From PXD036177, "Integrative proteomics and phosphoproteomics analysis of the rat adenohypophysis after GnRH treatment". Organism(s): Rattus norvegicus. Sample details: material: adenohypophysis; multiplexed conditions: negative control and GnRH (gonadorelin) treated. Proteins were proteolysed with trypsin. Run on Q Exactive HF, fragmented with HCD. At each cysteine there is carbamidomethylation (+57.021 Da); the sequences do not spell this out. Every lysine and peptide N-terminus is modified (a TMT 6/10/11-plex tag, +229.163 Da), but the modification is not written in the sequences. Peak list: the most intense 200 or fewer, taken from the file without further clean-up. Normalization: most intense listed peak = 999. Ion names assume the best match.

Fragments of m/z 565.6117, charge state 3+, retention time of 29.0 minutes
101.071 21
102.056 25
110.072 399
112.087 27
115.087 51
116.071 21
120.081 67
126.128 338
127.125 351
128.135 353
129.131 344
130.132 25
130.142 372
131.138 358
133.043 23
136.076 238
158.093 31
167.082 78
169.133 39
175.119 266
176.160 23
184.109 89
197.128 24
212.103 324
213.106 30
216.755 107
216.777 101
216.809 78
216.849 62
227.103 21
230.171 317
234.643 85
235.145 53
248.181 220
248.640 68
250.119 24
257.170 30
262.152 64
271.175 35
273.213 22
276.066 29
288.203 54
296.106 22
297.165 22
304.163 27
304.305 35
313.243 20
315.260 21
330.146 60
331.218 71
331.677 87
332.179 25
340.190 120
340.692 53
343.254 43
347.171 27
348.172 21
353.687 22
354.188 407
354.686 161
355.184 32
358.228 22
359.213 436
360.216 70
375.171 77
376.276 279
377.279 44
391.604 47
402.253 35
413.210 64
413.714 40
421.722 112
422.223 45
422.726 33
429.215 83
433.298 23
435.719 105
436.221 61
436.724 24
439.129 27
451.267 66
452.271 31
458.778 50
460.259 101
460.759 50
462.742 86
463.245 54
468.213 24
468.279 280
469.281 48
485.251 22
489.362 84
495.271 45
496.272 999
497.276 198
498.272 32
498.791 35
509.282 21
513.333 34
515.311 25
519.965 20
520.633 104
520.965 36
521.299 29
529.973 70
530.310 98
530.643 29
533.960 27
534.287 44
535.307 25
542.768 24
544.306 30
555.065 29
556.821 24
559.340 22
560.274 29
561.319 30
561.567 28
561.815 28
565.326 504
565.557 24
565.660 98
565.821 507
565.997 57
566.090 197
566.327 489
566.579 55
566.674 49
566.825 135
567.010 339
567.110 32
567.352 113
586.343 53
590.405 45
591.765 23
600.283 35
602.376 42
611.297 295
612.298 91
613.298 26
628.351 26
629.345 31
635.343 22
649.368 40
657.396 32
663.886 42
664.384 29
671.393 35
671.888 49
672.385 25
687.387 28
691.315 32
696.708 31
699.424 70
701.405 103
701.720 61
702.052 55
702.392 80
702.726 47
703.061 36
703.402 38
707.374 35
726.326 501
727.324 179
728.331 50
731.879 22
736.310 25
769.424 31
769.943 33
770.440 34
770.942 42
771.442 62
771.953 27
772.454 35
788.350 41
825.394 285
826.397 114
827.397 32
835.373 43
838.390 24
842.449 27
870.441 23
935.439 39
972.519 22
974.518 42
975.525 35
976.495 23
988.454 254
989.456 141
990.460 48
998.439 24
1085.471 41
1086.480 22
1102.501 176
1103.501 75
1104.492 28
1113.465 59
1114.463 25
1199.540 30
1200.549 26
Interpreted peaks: 175.12 (y1 +R), 288.20 (y2 +L), 451.27 (y3 +Y), 611.30 (y4 +C), 726.33 (y5 +D), 825.39 (y6 +V), 988.45 (y7 +Y), 1102.50 (y8 +N), 600.28 (y9++ +P), 359.21 (b1 +E), 496.27 (b2 +H), 248.64 (b2++), 297.17 (b3++ +P), 707.37 (b4 +N), 354.19 (b4++), 435.72 (b5++ +Y), 485.25 (b6++ +V), 542.77 (b7++ +D), 158.09 (y1-NH3), 271.18 (y2-NH3), 1085.47 (y8-NH3), 591.77 (y9-NH3++), 331.22 (a1), 468.28 (a2), 184.11 (int(PN-CO)), 212.10 (int(PN)), 276.07 (int(DC)), 439.13 (int(DCY)), 102.06 (imm. E), 110.07 (imm. H), 112.09 (imm. R-NH3), 133.04 (imm. C(cam)), 136.08 (imm. Y), 230.17 (cleaved tag), 126.13 (reporter ion), 127.13 (reporter ion), 128.14 (reporter ion), 129.13 (reporter ion), 130.13 (reporter ion), 130.14 (reporter ion), 131.14 (reporter ion), 213.11 (int(PN) 13C), 354.69 (b4++ 13C), 355.18 (b4++ 13C2), 360.22 (b1 13C), 436.22 (b5++ 13C), 436.72 (b5++ 13C2), 452.27 (y3 13C), 469.28 (a2 13C), 497.28 (b2 13C), 612.30 (y4 13C), 613.30 (y4 13C2), 727.32 (y5 13C), 728.33 (y5 13C2), 826.40 (y6 13C), 827.40 (y6 13C2), 989.46 (y7 13C), 990.46 (y7 13C2), 1086.48 (y8-NH3 13C), 1103.50 (y8 13C)
Putative IDs:
- EHPNYVDCYLR (very high, 99%)
Calculated monoisotopic mass: 1693.8085 Da; Error: +2.8 ppm; Explained intensity: 53%; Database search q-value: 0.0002; Neutral mass: 1693.813 Da; Order not fixed by the main ion series: none